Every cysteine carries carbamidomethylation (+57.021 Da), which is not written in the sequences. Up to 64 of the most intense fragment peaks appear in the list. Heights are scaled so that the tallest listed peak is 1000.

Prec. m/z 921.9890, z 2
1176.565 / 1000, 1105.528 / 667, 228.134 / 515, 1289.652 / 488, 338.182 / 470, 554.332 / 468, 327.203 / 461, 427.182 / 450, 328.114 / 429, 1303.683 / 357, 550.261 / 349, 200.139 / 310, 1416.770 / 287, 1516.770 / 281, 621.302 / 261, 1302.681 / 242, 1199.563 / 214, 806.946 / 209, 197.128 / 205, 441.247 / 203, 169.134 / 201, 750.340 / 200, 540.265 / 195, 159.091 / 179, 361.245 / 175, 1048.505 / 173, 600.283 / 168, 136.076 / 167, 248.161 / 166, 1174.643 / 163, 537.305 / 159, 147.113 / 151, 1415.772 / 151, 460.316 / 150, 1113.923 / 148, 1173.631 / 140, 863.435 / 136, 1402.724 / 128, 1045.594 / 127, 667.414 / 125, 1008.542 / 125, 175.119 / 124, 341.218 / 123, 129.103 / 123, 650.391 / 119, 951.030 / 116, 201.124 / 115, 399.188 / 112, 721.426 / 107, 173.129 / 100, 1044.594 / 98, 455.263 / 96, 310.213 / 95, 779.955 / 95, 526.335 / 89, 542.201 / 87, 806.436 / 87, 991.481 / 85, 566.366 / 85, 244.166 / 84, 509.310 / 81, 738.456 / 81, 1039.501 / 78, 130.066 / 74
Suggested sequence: NLVNLIAGGQIEAPDYR
Chance of being right: 99%
Elemental formula: C81H131N23O26 | Theoretical neutral mass: 1841.9636 Da | Mass error: -0.1 ppm | Explained intensity: 54% | Cleavages seen: 14 of 16 | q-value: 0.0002 | Protein match: Enoyl reductase (ER) domain-containing protein (WBGene00304442, A0A8R1Z650) | Measured neutral mass: 1841.963 Da | Order not fixed by the main ion series: N1-L2, P14-D15
Fragment annotation: 136.076 is Y immonium | 175.119 is y1 | 200.139 is a2 | 228.134 is b2 | 327.203 is b3 | 338.182 is y2 | 341.218 is internal-NLI | 441.247 is b4 | 526.335 is a5 | 537.305 is b5-NH3 | 550.261 is y4 | 554.332 is b5 | 621.302 is y5 | 650.391 is b6-NH3 | 667.414 is b6 | 721.426 is b7-NH3 | 738.456 is b7 | 750.340 is y6 | 863.435 is y7 | 991.481 is y8 | 1048.505 is y9 | 1105.528 is y10 | 1176.565 is y11 | 1289.652 is y12 | 1402.724 is y13 | 1516.770 is y14

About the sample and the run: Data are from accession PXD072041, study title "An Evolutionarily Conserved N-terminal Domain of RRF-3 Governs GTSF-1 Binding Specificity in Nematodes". Species in the dataset: Caenorhabditis briggsae and Pristionchus pacificus. Experimental condition: material: whole animals (gravid adults); genotype: wild type; treatment: IgG control (rabbit IgG); time: adult; extract: immunoprecipitation. Proteins were cut into peptides with trypsin. Instrument and fragmentation method: Q Exactive Plus, HCD.